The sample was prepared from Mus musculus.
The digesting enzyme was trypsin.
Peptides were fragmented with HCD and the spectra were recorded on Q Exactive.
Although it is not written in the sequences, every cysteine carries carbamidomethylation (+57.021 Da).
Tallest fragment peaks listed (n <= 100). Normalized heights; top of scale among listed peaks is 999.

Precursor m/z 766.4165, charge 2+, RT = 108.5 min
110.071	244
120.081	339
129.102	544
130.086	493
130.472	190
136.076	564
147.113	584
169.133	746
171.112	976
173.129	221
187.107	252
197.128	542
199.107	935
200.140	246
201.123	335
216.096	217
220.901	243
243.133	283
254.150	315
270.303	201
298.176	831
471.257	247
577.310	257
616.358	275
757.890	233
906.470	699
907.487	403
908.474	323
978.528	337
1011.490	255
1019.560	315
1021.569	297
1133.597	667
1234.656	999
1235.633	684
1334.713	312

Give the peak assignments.
147.113 y1 +K; 577.310 y5; 906.470 y8 +ESL; 1019.560 y9 +L; 1133.597 y10 +N; 1234.656 y11 +T; 199.107 b2 +TP; 298.176 b3 +V; 129.102 y1-H2O; 130.086 y1-NH3; 171.112 a2; 757.890 parent-NH3^2+; 169.133 int. PV-CO; 173.129 int. VT-CO; 197.128 int. PV; 201.123 int. VT; 216.096 int. TN; 243.133 int. LE

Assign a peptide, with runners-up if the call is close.
TPVTNLESLESTLK
Match confidence: very strong